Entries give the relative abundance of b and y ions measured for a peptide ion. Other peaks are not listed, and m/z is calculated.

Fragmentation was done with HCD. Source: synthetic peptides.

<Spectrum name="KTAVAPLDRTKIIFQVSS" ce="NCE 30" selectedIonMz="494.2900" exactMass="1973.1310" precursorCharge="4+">
<mz>106.050 193.082 230.150 301.187 400.255 469.605 469.961 471.293 518.984 527.306 561.670 591.354 594.693 623.703 647.896 703.904 704.438 777.972 796.456 842.001</mz>
<rel_int>100 47 7 6 25 3 4 25 13 15 24 9 22 10 16 22 19 6 5 14</rel_int>
<ion>"y1" "y2" "b2" "b3" "b4" "y12^3" "b13^3" "b5" "b14^3" "b10^2" "b15^3" "b11^2" "b16^3" "b17^3" "b12^2" "y12^2" "b13^2" "b14^2" "b8" "b15^2"</ion>
</Spectrum>

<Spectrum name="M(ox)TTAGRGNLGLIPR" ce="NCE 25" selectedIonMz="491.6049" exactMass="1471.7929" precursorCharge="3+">
<mz>175.119 193.132 249.090 249.674 272.172 278.184 317.652 334.726 350.138 385.256 403.185 421.175 459.727 488.237 498.309 498.340 526.820 544.779 555.361 562.338 601.322 612.862 634.298 663.386 668.445 782.488 805.362 839.510 918.446 975.468 1088.552</mz>
<rel_int>2 1 16 1 7 1 1 1 1 8 2 1 2 1 1 7 20 1 17 45 1 100 1 21 1 1 1 1 1 1 1</rel_int>
<ion>"y1" "y3^2" "b2" "y4^2" "y2" "y5^2" "b6^2" "y6^2" "b3" "y3" "b8^2" "b4" "b9^2" "b10^2" "y9^2" "y4" "y10^2" "b11^2" "y5" "y11^2" "b12^2" "y12^2" "b6" "y13^2" "y6" "y7" "b8" "y8" "b9" "b10" "b11"</ion>
</Spectrum>

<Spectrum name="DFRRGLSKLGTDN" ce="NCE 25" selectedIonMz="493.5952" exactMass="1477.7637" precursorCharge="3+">
<mz>133.061 248.088 288.156 316.667 480.772 537.314 565.825 616.349 673.862 734.368 904.473</mz>
<rel_int>52 17 7 3 9 15 14 33 100 4 4</rel_int>
<ion>"y1" "y2" "b4^2" "b5^2" "b8^2" "b9^2" "b10^2" "b11^2" "b12^2" "y7" "y9"</ion>
</Spectrum>

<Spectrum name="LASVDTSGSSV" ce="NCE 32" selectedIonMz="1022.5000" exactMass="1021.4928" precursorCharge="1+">
<mz>185.128 272.160 371.229 436.204 486.256 537.251 587.304 652.278 674.336 731.357 751.347 818.389 838.379 905.421</mz>
<rel_int>12 15 9 35 39 71 27 75 36 24 78 62 100 19</rel_int>
<ion>"b2" "b3" "b4" "y5" "b5" "y6" "b6" "y7" "b7" "b8" "y8" "b9" "y9" "b10"</ion>
</Spectrum>

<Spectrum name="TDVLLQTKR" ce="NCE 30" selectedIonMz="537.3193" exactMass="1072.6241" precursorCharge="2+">
<mz>175.119 217.082 303.214 316.150 379.748 404.262 429.234 429.282 486.795 532.320 542.318 645.404 758.488 857.557</mz>
<rel_int>40 66 6 78 21 13 16 65 23 54 7 100 76 26</rel_int>
<ion>"y1" "b2" "y2" "b3" "y6^2" "y3" "b4" "y7^2" "y8^2" "y4" "b5" "y5" "y6" "y7"</ion>
</Spectrum>

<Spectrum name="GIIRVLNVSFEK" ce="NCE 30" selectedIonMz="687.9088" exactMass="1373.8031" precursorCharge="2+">
<mz>147.113 171.113 276.155 284.197 383.750 423.224 433.285 440.298 476.801 510.256 539.366 546.314 602.856 609.324 614.856 652.450 723.367 766.493 836.451 865.562 952.594 1099.662 1228.705</mz>
<rel_int>95 8 73 2 8 57 12 13 15 67 9 2 7 17 3 33 24 50 14 72 97 86 100</rel_int>
<ion>"y1" "b2" "y2" "b3" "b7^2" "y3" "b8^2" "b4" "b9^2" "y4" "b5" "y9^2" "y10^2" "y5" "b11^2" "b6" "y6" "b7" "y7" "b8" "b9" "b10" "b11"</ion>
</Spectrum>

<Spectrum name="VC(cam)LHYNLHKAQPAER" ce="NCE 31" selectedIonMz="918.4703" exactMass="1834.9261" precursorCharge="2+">
<mz>175.119 260.106 304.162 373.190 375.199 472.251 510.249 583.300 600.310 663.849 671.347 673.313 732.379 787.356 788.921 799.442 868.936 900.440 936.501 1037.499 1049.585 1163.628 1165.594 1236.631 1326.691 1364.689 1463.750 1576.834 1661.822</mz>
<rel_int>38 48 7 17 5 100 75 7 39 21 82 40 91 39 53 69 28 44 91 26 36 97 39 6 88 27 23 9 9</rel_int>
<ion>"y1" "b2" "y2" "b3" "y3" "y4" "b4" "b9^2" "y5" "y11^2" "y6" "b5" "y12^2" "b6" "y13^2" "y7" "y14^2" "b7" "y8" "b8" "y9" "y10" "b9" "b10" "y11" "b11" "y12" "y13" "b14"</ion>
</Spectrum>

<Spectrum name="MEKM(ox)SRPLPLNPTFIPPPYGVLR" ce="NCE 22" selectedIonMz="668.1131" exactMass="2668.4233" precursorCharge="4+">
<mz>352.708 401.235 449.761 504.595 506.303 553.618 591.313 600.317 623.664 656.014 657.339 704.409 756.389 801.462 829.923 886.465 898.515 1011.599 1158.667</mz>
<rel_int>2 7 100 4 3 2 5 2 5 1 13 9 13 19 56 65 72 3 3</rel_int>
<ion>"y6^2" "y7^2" "y8^2" "b13^3" "y9^2" "b14^3" "b15^3" "b10^2" "b16^3" "b17^3" "b11^2" "y6" "b13^2" "y7" "b14^2" "b15^2" "y8" "y9" "y10"</ion>
</Spectrum>

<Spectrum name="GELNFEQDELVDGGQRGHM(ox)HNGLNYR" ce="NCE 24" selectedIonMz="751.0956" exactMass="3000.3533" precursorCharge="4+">
<mz>175.119 187.071 300.155 338.182 414.198 538.255 561.267 576.597 579.267 609.620 622.331 647.315 690.329 728.672 736.374 749.858 771.358 778.368 806.879 814.372 818.368 863.395 864.393 901.409 913.927 939.104 970.469 1034.990 1157.527 1221.054</mz>
<rel_int>7 40 22 6 13 12 16 22 4 15 6 13 16 28 5 4 53 4 32 92 5 96 100 72 26 25 8 8 4 6</rel_int>
<ion>"y1" "b2" "b3" "y2" "b4" "y14^3" "b5" "y15^3" "y9^2" "y16^3" "y5" "y17^3" "y18^3" "y19^3" "y6" "y12^2" "y20^3" "y13^2" "y14^2" "y21^3" "b7" "y22^3" "y15^2" "y23^3" "y16^2" "y24^3" "y17^2" "y18^2" "y9" "y21^2"</ion>
</Spectrum>

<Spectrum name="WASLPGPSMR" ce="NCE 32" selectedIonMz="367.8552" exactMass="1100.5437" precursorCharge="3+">
<mz>175.119 245.626 258.124 306.159 322.663 345.156 393.191 458.239 458.240 490.244 547.266 644.318 709.367</mz>
<rel_int>57 4 37 8 31 53 26 9 9 75 100 23 3</rel_int>
<ion>"y1" "y4^2" "b2" "y2" "y6^2" "b3" "y3" "y9^2" "b4" "y4" "y5" "y6" "b7"</ion>
</Spectrum>